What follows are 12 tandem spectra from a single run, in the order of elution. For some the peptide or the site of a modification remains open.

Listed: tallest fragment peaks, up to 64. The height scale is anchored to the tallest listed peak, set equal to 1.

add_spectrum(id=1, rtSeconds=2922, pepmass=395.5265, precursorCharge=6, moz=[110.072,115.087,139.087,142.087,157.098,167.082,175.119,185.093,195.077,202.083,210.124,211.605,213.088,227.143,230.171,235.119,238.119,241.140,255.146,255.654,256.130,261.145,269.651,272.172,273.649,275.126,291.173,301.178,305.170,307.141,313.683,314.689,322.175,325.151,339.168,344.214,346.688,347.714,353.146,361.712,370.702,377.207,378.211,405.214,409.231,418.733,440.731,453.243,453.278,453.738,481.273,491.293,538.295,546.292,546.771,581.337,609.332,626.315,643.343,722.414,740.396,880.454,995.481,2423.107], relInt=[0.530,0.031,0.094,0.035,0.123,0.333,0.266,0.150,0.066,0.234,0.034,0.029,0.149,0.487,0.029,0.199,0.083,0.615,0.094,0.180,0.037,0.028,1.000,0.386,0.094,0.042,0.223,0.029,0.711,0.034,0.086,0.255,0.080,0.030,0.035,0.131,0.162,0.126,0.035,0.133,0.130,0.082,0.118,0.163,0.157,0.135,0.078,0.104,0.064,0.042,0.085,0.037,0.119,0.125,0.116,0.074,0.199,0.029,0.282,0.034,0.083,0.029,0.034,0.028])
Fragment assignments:
175.119 y1
272.172 y2
409.231 y3
546.292 y4
273.649 y4++
643.343 y5
322.175 y5++
740.396 y6
370.702 y6++
344.214 b2
481.273 b3
241.140 b3++
538.295 b4
269.651 b4++
609.332 b5
305.170 b5++
722.414 b6
361.712 b6++
418.733 b7++
255.146 y2-NH3
626.315 y5-NH3
405.214 y7-H3PO4++
880.454 y8-H3PO4
440.731 y8-H3PO4++
995.481 y9-H3PO4
546.771 y10-H3PO4++
453.243 b8-H2O++
453.738 b8-NH3++
453.278 a3
581.337 a5
157.098 int(SP-CO)
167.082 int(SP-H2O)
185.093 int(SP)
202.083 int(NS)
213.088 int(PD)
235.119 int(PH)
238.119 int(PSA-H2O)
256.130 int(PSA)
275.126 int(HH)
110.072 imm H
230.171 whole tag
Suggested sequence: [TMT6plex]-GGHGAINSPSAPDAS[Phospho]PPHHPR, probability 99%
Modified residues: a TMT 6/10/11-plex tag on the N-terminus and phosphorylation on S15; Molecular formula: C95[13C]4H152N32[15N]O33P; Source protein: non-specific serine/threonine protein kinase (Lmtk3, A0A3B2WCD2); Residues: 1287-1307; Residues whose order the peaks leave open: G1-G2, S8-S15

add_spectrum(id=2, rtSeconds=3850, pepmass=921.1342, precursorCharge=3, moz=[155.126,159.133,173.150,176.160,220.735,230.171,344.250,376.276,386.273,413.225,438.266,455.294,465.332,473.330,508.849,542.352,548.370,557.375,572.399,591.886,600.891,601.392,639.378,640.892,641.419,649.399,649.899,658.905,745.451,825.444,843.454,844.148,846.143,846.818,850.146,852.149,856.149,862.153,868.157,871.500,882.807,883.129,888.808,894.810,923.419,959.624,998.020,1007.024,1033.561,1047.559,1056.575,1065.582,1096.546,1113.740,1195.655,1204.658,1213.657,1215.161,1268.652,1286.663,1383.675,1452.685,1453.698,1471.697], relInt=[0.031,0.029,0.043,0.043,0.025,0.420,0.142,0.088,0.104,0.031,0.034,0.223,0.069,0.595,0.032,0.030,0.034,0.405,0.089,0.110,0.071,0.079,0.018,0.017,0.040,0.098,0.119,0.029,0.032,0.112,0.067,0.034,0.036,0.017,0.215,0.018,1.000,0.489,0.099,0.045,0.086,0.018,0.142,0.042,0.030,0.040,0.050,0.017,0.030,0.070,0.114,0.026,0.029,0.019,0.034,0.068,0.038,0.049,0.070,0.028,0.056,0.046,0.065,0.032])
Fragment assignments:
376.276 y1
473.330 y2
572.399 y3
465.332 y4++
508.849 y5++
1113.740 y6
557.375 y6++
386.273 b1
923.419 b6
548.370 y6-H2O++
591.886 y7-H3PO4++
649.399 y8-H3PO4++
1096.546 y16-NH3++
455.294 b2-H3PO4
639.378 b4-H3PO4
825.444 b6-H3PO4
413.225 b6-H3PO4++
1268.652 b10-H3PO4
1383.675 b11-H3PO4
542.352 int(PSK[TMT6plex])
641.419 int(PSK[TMT6plex]V)
230.171 whole tag
649.899 y8-H3PO4++ M+1
Suggested sequence: [TMT6plex]-RS[Phospho]PSADQSLDDS[Phospho]PSK[TMT6plex]VPK[TMT6plex], probability 90%; [TMT6plex]-RSPS[Phospho]ADQSLDDS[Phospho]PSK[TMT6plex]VPK[TMT6plex], probability 5%
Positional isomers that this scan does not fully resolve.
Modified residues: a TMT 6/10/11-plex tag on the N-terminus, phosphorylation on S2, phosphorylation on S12, a TMT 6/10/11-plex tag on K15 and a TMT 6/10/11-plex tag on K18; Molecular formula: C103[13C]12H194N27[15N]3O43P2; Source protein: Potassium voltage-gated channel subfamily KQT member 2 (Kcnq2, Q9Z351); Residues: 437-454; Residues whose order the peaks leave open: S2-D6, Q7-S12

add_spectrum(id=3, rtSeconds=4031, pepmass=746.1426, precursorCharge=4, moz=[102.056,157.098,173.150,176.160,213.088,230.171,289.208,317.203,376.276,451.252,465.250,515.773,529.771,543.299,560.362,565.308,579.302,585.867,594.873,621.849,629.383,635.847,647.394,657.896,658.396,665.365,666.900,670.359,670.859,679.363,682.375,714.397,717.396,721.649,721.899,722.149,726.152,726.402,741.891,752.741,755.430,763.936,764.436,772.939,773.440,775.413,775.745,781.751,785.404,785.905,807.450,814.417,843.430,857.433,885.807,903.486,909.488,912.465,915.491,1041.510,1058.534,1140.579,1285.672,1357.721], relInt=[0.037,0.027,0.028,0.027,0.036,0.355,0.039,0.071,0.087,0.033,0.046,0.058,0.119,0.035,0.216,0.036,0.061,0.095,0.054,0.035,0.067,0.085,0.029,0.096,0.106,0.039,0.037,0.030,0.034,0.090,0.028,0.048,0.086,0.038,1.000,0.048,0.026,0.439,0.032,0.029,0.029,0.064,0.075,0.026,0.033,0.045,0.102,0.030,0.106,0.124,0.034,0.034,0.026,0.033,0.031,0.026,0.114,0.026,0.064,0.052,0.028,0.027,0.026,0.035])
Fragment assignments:
376.276 y1
560.362 y3
647.394 y4
594.873 y7++
317.203 b1
543.299 b3
465.250 b6++
1058.534 b7
529.771 b7++
579.302 b8++
635.847 b9++
1357.721 b10
679.363 b10++
785.404 b12++
629.383 y4-H2O
585.867 y7-H2O++
657.896 y9-H3PO4++
763.936 y11-H3PO4++
807.450 y12-H3PO4++
682.375 b4-NH3
912.465 b6-NH3
1041.510 b7-NH3
1140.579 b8-NH3
670.359 b10-H2O++
289.208 a1
721.649 prec-H3PO4++++
741.891 prec-NH3++++
102.056 imm E
230.171 whole tag
658.396 y9-H3PO4++ M+1
670.859 b10-H2O++ M+1
764.436 y11-H3PO4++ M+1
785.905 b12++ M+1
Suggested sequence: [TMT6plex]-SPERTEEVLSPDGS[Phospho]PSK[TMT6plex]SPSK[TMT6plex], probability 40%; [TMT6plex]-SPERTEEVLSPDGSPS[Phospho]K[TMT6plex]SPSK[TMT6plex], probability 35%; [TMT6plex]-SPERTEEVLSPDGSPSK[TMT6plex]S[Phospho]PSK[TMT6plex], probability 25%
Positional isomers that this scan does not fully resolve.
Source protein: Gamma-adducin (Add3, Q9QYB5); Residues: 664-684

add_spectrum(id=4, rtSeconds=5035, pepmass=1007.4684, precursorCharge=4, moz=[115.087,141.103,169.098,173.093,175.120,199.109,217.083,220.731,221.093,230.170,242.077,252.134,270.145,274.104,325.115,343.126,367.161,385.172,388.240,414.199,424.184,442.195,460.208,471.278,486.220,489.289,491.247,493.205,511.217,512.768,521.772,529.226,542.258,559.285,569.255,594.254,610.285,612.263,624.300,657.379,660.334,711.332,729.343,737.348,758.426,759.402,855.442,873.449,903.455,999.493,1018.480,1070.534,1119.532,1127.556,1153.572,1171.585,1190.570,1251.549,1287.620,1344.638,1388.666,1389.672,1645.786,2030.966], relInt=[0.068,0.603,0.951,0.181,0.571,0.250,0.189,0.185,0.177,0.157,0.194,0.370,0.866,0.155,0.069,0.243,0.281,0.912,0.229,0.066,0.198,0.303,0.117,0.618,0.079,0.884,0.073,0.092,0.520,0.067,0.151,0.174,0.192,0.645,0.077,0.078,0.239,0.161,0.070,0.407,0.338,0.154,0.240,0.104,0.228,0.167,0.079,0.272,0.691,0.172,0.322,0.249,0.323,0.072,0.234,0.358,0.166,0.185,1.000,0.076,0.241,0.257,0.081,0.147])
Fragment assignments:
175.120 y1
559.285 y5
660.334 y6
759.402 y7
903.455 y9
1018.480 y10
1119.532 y11
1190.570 y12
1287.620 y13
1388.666 y14
388.240 b2
489.289 b3
657.379 b5
758.426 b6
873.449 b7
542.258 y5-NH3
471.278 b3-H2O
855.442 b7-H2O
999.493 b9-H3PO4
1070.534 b10-H3PO4
1171.585 b11-H3PO4
1251.549 b11-H2O
141.103 int(PA-CO)
169.098 int(PA)
173.093 int(AT)
199.109 int(TP)
217.083 int(TD)
252.134 int(ATP-H2O)
270.145 int(ATP)
274.104 int(TDG)
385.172 int(PATD)
442.195 int(PATDG)
529.226 int(PATDGS)
230.170 whole tag
1389.672 y14 M+1
Suggested sequence: [TMT6plex]-SATPATDGS[Phospho]ATPATDGSVTPATDGSITPATDGSVTPATDR, probability 75%; [TMT6plex]-SATPATDGSAT[Phospho]PATDGSVTPATDGSITPATDGSVTPATDR, probability 10%
Positional isomers that this scan does not fully resolve.
Source protein: CaM kinase-like vesicle-associated protein (Camkv, Q3UHL1); Residues: 396-435

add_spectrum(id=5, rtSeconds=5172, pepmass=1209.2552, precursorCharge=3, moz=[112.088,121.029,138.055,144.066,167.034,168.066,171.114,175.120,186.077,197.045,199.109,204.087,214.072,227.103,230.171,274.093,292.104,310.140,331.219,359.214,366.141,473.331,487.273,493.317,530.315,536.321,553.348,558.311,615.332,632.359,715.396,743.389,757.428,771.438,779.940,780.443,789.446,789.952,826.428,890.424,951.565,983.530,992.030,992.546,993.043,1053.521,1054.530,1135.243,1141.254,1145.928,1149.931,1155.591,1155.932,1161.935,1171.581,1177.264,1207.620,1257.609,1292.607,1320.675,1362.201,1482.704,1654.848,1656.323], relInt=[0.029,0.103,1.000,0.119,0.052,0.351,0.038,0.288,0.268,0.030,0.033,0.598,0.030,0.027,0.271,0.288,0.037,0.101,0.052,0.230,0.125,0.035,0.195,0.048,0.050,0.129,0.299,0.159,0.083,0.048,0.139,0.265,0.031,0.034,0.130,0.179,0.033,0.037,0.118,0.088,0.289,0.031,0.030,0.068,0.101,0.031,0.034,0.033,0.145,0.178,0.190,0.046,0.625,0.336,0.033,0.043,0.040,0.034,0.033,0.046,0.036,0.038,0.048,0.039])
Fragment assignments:
175.120 y1
553.348 y5
951.565 y9
359.214 b1
487.273 b2
558.311 b3
615.332 b4
743.389 b5
890.424 b6
536.321 y5-NH3
779.940 y15-H3PO4++
826.428 b6-CH4SO
331.219 a1
530.315 a3
715.396 a5
112.088 imm R-NH3
230.171 whole tag
780.443 y15-H3PO4++ M+1
Suggested sequence: [TMT6plex]-EQAGQM[Oxidation]PETAAGEPTPEPPRTSS[Phospho]PTSLPPLAR, probability 70%; [TMT6plex]-EQAGQM[Oxidation]PETAAGEPTPEPPRTS[Phospho]SPTSLPPLAR, probability 10%; [TMT6plex]-EQAGQM[Oxidation]PETAAGEPTPEPPRT[Phospho]SSPTSLPPLAR, probability 10%
Positional isomers that this scan does not fully resolve.
Source protein: Eukaryotic translation initiation factor 4 gamma 3 (Eif4g3, Q80XI3); Residues: 245-276

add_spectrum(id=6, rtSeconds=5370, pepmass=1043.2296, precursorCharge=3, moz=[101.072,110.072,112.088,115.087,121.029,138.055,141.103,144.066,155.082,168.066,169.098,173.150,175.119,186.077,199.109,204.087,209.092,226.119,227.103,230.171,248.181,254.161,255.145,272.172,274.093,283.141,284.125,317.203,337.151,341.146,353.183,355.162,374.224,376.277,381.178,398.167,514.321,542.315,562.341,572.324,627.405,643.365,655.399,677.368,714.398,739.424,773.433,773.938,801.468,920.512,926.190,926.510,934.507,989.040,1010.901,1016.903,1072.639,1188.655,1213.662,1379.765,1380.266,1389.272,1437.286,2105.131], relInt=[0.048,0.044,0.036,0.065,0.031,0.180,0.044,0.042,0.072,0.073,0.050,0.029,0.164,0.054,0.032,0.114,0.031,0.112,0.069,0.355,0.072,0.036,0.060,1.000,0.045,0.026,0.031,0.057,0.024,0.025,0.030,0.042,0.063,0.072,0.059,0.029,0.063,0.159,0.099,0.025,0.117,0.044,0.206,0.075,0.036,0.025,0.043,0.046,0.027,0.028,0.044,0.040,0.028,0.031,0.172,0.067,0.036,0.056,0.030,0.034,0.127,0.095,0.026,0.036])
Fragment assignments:
175.119 y1
272.172 y2
1072.639 y7
317.203 b1
374.224 b2
542.315 b4
655.399 b5
254.161 y2-H2O
255.145 y2-NH3
773.433 b14-H3PO4++
1379.765 b23-H3PO4++
514.321 a4
627.405 a5
226.119 int(GPA)
284.125 int(PEG)
381.178 int(PPEG)
101.072 imm Q
112.088 imm R-NH3
230.171 whole tag
773.938 b14-H3PO4++ M+1
Suggested sequence: [TMT6plex]-SGPALPPEGTLARS[Phospho]PSIDSIQK[TMT6plex]DPR, probability 75%; [TMT6plex]-SGPALPPEGT[Phospho]LARSPSIDSIQK[TMT6plex]DPR, probability 15%
Positional isomers that this scan does not fully resolve.
Source protein: Catenin delta-2 (Ctnnd2, O35927); Residues: 516-540

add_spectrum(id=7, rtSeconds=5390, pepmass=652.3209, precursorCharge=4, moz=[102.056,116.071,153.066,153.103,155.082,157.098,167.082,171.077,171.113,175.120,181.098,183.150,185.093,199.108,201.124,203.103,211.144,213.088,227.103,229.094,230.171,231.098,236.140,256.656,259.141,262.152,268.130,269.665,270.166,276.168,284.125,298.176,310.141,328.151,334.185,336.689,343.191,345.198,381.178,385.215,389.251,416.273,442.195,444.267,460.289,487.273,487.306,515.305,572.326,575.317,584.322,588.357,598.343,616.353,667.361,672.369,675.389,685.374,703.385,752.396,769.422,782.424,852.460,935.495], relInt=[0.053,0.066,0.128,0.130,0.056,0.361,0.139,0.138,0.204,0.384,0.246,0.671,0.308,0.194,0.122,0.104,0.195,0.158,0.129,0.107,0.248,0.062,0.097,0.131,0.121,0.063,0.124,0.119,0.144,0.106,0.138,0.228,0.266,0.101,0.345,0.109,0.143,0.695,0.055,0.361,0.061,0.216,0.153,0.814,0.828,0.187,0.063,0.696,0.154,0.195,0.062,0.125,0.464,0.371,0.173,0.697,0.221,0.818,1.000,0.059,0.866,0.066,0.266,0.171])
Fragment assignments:
175.120 y1
276.168 y2
389.251 y3
460.289 y4
575.317 y5
672.369 y6
336.689 y6++
769.422 y7
385.215 y7++
345.198 b1
444.267 b2
515.305 b3
616.353 b4
703.385 b5
259.141 y2-NH3
752.396 y7-NH3
852.460 y8-H2O
598.343 b4-H2O
685.374 b5-H2O
782.424 b6-H2O
416.273 a2
487.306 a3
588.357 a4
675.389 a5
157.098 int(SP-CO)
167.082 int(SP-H2O)
171.113 int(VA)
181.098 int(PT-H2O)
183.150 int(PI-CO)
185.093 int(SP)
199.108 int(PT)
203.103 int(TT)
211.144 int(PI)
213.088 int(PD)
229.094 int(NN)
231.098 int(TE)
284.125 int(PDA)
298.176 int(SPI)
310.141 int(PPD)
328.151 int(PTE)
381.178 int(PPDA)
442.195 int(PTEN)
102.056 imm E
230.171 whole tag
Suggested sequence: [TMT6plex]-DVATSPIS[Phospho]PTENNTTPPDALTR, probability 45%; [TMT6plex]-DVATSPISPTENNTT[Phospho]PPDALTR, probability 40%
Positional isomers that this scan does not fully resolve.
Source protein: Serine/threonine-protein kinase PAK 1 (Pak1, O88643); Residues: 216-237

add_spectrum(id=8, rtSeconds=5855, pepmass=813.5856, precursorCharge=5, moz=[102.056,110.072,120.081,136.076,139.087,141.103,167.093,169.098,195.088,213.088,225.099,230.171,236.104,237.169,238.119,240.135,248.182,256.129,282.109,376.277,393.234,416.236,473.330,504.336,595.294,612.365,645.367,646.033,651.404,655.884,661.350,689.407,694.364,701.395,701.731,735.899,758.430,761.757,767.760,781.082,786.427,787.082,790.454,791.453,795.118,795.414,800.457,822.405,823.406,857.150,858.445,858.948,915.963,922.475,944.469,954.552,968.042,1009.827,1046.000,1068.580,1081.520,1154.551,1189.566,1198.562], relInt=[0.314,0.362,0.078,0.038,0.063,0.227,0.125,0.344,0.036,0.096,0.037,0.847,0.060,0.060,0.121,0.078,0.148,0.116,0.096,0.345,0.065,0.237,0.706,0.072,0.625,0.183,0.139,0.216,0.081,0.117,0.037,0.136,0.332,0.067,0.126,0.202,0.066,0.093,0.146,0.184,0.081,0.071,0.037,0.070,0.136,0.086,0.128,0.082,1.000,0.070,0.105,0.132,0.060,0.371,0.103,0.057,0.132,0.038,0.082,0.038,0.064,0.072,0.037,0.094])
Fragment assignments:
376.277 y1
504.336 y2
651.404 y3
661.350 y8++
393.234 b1
595.294 b3
694.364 b4
823.406 b5
922.475 b6
612.365 y8-H3PO4++
655.884 y9-H3PO4++
735.899 y10-H3PO4++
786.427 y11-H3PO4++
858.445 y13-H3PO4++
915.963 y14-H3PO4++
944.469 y15-H3PO4++
1154.551 y19-H3PO4++
795.414 a5
141.103 int(PA-CO)
167.093 int(GH-CO)
169.098 int(PA)
195.088 int(GH)
225.099 int(HS)
238.119 int(PAS-H2O)
256.129 int(PAS)
102.056 imm E
110.072 imm H
120.081 imm F
136.076 imm Y
230.171 whole tag
858.948 y13-H3PO4++ M+1
Suggested sequence: [TMT6plex]-YSDVEVPASVTGHSFASDGDSGTC[Carbamidomethyl]SPLRHS[Phospho]FQK[TMT6plex], probability 90%; [TMT6plex]-YSDVEVPASVTGHSFASDGDSGTC[Carbamidomethyl]S[Phospho]PLRHSFQK[TMT6plex], probability 5%
Positional isomers that this scan does not fully resolve.
Modified residues: a TMT 6/10/11-plex tag on the N-terminus, carbamidomethylation on C24, phosphorylation on S30 and a TMT 6/10/11-plex tag on K33; Molecular formula: C166[13C]8H266N45[15N]2O61PS; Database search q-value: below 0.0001; Source protein: Alpha-adducin (Add1, Q9QYC0); Residues: 407-439; Residues whose order the peaks leave open: S2-D3, P7-S25, P26-S30

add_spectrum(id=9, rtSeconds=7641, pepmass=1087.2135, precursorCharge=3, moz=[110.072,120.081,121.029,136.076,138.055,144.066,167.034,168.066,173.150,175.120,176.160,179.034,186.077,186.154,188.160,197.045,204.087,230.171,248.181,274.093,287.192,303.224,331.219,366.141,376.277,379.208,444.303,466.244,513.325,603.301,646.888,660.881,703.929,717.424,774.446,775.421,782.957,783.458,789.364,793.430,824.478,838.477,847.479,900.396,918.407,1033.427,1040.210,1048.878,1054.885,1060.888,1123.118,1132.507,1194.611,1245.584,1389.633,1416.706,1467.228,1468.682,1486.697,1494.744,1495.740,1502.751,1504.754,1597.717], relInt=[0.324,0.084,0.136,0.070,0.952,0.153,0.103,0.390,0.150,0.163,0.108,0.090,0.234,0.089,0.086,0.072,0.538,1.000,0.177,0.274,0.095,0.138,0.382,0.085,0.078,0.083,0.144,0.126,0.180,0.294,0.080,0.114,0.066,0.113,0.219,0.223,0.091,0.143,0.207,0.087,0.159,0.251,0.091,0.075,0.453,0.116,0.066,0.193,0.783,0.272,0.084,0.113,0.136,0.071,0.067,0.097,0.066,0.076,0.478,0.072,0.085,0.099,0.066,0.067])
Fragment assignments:
175.120 y1
379.208 y3
466.244 y4
603.301 y5
789.364 y7
918.407 y8
1033.427 y9
1132.507 y10
1245.584 y11
1389.633 y13
1486.697 y14
331.219 b1
444.303 b2
900.396 y8-H2O
1468.682 y14-H2O
1597.717 y15-NH3
513.325 b3-H3PO4
775.421 b5-H3PO4
660.881 b8-H3PO4++
717.424 b9-H3PO4++
774.446 b10-H3PO4++
838.477 b11-H3PO4++
303.224 a1
110.072 imm H
120.081 imm F
230.171 whole tag
Suggested sequence: [TMT6plex]-TLS[Phospho]FDTSK[TMT6plex]LNQPGSIVDEGEHSFGR, probability 70%; [TMT6plex]-TLSFDT[Phospho]SK[TMT6plex]LNQPGSIVDEGEHSFGR, probability 25%; [TMT6plex]-TLSFDTS[Phospho]K[TMT6plex]LNQPGSIVDEGEHSFGR, probability 5%
Positional isomers that this scan does not fully resolve.
Source protein: Rab11 family-interacting protein 2 (Rab11fip2, G3XA57); Residues: 275-299

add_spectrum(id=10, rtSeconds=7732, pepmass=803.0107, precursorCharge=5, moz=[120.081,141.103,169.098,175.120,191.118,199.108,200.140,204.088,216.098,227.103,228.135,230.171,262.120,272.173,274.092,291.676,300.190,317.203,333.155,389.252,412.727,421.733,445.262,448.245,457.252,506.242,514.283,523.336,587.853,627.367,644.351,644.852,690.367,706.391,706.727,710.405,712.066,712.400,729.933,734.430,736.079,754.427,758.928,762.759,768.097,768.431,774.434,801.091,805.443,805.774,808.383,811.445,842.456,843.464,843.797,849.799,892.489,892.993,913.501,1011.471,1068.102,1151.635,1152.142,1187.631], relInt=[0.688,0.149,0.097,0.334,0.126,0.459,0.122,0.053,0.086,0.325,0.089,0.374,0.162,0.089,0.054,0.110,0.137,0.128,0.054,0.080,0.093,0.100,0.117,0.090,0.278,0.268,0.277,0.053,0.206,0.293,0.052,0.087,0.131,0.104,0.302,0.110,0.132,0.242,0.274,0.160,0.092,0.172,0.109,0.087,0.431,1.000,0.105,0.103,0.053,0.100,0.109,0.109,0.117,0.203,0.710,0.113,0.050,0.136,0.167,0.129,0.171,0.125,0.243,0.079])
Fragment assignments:
175.120 y1
389.252 y3
523.336 y7++
587.853 y8++
317.203 b1
445.262 b2
1011.471 b7
892.489 y14-H3PO4++
1151.635 y19-H3PO4++
514.283 b3-H3PO4
627.367 b4-H3PO4
808.383 b5-H2O
842.456 b6-H3PO4
913.501 b7-H3PO4
333.155 int(NAF)
120.081 imm F
230.171 whole tag
1152.142 y19-H3PO4++ M+1
Suggested sequence: [TMT6plex]-SQS[Phospho]LTNAFNLPEPAPPRPSLS[Phospho]QDEVK[TMT6plex]AETIR, probability 50%; [TMT6plex]-SQS[Phospho]LTNAFNLPEPAPPRPS[Phospho]LSQDEVK[TMT6plex]AETIR, probability 35%
Positional isomers that this scan does not fully resolve.
Source protein: Synapsin-1 (Syn1, O88935); Residues: 664-694

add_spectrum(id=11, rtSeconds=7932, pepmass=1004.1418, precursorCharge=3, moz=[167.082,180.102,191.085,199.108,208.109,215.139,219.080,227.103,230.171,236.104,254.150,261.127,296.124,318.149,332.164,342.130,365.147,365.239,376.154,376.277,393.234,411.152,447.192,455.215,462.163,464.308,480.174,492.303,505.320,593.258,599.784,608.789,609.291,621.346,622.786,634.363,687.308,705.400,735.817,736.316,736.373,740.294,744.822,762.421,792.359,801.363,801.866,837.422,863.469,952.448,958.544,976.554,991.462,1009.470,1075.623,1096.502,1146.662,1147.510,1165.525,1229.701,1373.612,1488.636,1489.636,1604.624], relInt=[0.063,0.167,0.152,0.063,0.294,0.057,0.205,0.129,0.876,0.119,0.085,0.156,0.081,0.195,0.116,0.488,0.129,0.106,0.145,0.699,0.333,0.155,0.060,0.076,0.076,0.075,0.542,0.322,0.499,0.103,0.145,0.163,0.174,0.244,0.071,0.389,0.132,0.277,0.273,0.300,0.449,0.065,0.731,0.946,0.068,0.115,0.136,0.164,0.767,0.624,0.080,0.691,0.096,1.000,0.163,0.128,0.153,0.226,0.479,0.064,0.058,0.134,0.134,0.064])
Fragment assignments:
376.277 y1
505.320 y2
634.363 y3
705.400 y4
762.421 y5
863.469 y6
976.554 y7
1075.623 y8
1146.662 y9
393.234 b1
492.303 b2
621.346 b3
736.373 b4
837.422 b5
952.448 b6
1009.470 b7
1096.502 b8
1604.624 b12
958.544 y7-H2O
1229.701 y10-CH4SO
991.462 b7-H2O
1165.525 b9-H3PO4
365.239 a1
464.308 a2
191.085 int(M[Oxidation]A-CO)
199.108 int(PE-CO)
215.139 int(LT)
219.080 int(M[Oxidation]A)
227.103 int(PE)
261.127 int(LM[Oxidation])
318.149 int(M[Oxidation]AV)
332.164 int(LM[Oxidation]A)
342.130 int(PED)
376.154 int(DLM[Oxidation])
447.192 int(DLM[Oxidation]A)
455.215 int(PEDL)
230.171 whole tag
Suggested sequence: [TMT6plex]-YVEDTDGSS[Phospho]PEDLM[Oxidation]AVLTGAEEK[TMT6plex], probability 98%
Modified residues: a TMT 6/10/11-plex tag on the N-terminus, phosphorylation on S9, oxidation on M14 and a TMT 6/10/11-plex tag on K23; Molecular formula: C119[13C]8H203N26[15N]2O51PS; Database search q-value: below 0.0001; Source protein: Reticulon-3 (Rtn3, Q9ES97); Residues: 589-611; Residues whose order the peaks leave open: S9-D12, L13-M14

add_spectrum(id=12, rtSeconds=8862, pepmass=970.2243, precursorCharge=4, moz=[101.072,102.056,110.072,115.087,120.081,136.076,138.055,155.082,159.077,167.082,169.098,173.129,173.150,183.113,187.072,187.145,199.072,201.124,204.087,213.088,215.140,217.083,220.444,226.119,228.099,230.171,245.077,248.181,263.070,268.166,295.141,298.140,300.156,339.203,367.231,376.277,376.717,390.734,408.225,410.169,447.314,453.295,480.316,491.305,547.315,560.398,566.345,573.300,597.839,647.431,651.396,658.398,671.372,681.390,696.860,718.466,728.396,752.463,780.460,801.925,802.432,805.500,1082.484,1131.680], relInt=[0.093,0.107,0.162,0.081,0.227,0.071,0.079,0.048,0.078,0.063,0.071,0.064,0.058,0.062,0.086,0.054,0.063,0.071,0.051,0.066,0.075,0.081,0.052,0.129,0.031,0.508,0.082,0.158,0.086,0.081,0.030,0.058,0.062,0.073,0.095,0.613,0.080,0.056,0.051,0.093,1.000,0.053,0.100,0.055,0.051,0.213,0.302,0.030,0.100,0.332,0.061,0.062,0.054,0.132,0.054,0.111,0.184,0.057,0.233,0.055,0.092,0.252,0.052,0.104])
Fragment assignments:
376.277 y1
447.314 y2
560.398 y3
647.431 y4
718.466 y5
805.500 y6
367.231 b1
480.316 b2
681.390 b4
780.460 b5
390.734 b5++
752.463 a5
159.077 int(TG)
173.129 int(LS-CO)
183.113 int(LS-H2O)
187.072 int(AD)
187.145 int(TL-CO)
201.124 int(LS)
215.140 int(TL)
217.083 int(DE-CO)
226.119 int(PQ)
245.077 int(DE)
263.070 int(DM[Oxidation])
300.156 int(LAD)
339.203 int(PQL)
101.072 imm Q
102.056 imm E
110.072 imm H
230.171 whole tag
Suggested sequence: [TMT6plex]-HLSNVSSTGS[Phospho]IDM[Oxidation]VDS[Phospho]PQLATLADEVSASLAK[TMT6plex], probability 15%; [TMT6plex]-HLSNVSS[Phospho]TGSIDM[Oxidation]VDS[Phospho]PQLATLADEVSASLAK[TMT6plex], probability 15%; [TMT6plex]-HLSNVS[Phospho]STGSIDM[Oxidation]VDS[Phospho]PQLATLADEVSASLAK[TMT6plex], probability 10%; [TMT6plex]-HLSNVSST[Phospho]GSIDM[Oxidation]VDS[Phospho]PQLATLADEVSASLAK[TMT6plex], probability 10%
Positional isomers that this scan does not fully resolve.

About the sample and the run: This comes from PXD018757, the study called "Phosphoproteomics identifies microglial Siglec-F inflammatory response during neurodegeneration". Species: Mus musculus. Phosphoproteomics of mouse models of neurodegeneration (CK-p25, 5XFAD, Tau P301S) in hippocampus and cortex, compared with wild-type or control mice. TMT-multiplexed peptides were enriched for phosphotyrosine, MAPK/CDK substrate motifs or global phosphopeptides. Conditions of this sample: method: TMT labelled, phosphopeptide enrichment, LC-MS/MS. Digestion protease: trypsin. The peptide ions were fragmented by HCD.